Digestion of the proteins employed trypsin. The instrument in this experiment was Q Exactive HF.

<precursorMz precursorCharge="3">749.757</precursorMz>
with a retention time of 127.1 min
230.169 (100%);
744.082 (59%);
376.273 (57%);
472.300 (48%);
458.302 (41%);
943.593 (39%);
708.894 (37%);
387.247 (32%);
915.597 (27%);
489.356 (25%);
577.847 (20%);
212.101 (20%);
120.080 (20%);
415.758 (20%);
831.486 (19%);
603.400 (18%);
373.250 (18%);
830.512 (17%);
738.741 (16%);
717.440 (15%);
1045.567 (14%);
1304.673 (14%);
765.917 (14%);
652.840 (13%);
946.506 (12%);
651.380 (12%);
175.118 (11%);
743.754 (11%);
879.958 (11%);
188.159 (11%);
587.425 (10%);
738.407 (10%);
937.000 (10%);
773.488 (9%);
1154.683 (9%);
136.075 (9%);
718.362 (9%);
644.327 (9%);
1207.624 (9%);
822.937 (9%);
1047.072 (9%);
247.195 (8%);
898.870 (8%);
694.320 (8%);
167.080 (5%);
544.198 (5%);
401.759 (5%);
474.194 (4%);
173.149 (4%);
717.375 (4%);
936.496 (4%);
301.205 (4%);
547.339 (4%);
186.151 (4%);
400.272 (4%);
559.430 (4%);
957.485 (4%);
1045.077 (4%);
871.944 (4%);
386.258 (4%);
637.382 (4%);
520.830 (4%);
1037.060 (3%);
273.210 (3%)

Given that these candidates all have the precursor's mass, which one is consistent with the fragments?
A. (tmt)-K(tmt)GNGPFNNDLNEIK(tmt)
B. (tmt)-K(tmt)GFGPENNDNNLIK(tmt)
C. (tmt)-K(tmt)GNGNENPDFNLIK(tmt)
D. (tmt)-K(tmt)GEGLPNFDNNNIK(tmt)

D; (tmt)-K(tmt)GEGLPNFDNNNIK(tmt).

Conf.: 99%
Annotated peaks: y1+ +K(tmt) (376.273), y2+ +I (489.356), y3+ +N (603.400), y4+ +N (717.440), y5+ +N (831.486), y6+ +D (946.506), y8+ +NF (1207.624), y9+ +P (1304.673), y9++ (652.840), b1+ +(tmt)-K(tmt) (587.425), b3+ +GE (773.488), b3++ (387.247), b4+ +G (830.512), b4++ (415.758), b5+ +L (943.593), b5++ (472.300), b6++ +P (520.830), b7+ +N (1154.683), b7++ (577.847), b8++ +F (651.380), b9++ +D (708.894), b10++ +N (765.917), b11++ +N (822.937), b12++ +N (879.958), b13++ +I (936.496), y9-NH3++ (644.327), a1+ (559.430), a5+ (915.597), prec-H2O+++ (743.754), prec-NH3+++ (744.082), PN internal (212.101), PNFD internal (474.194), Imm-F (120.080), tag ion (230.169)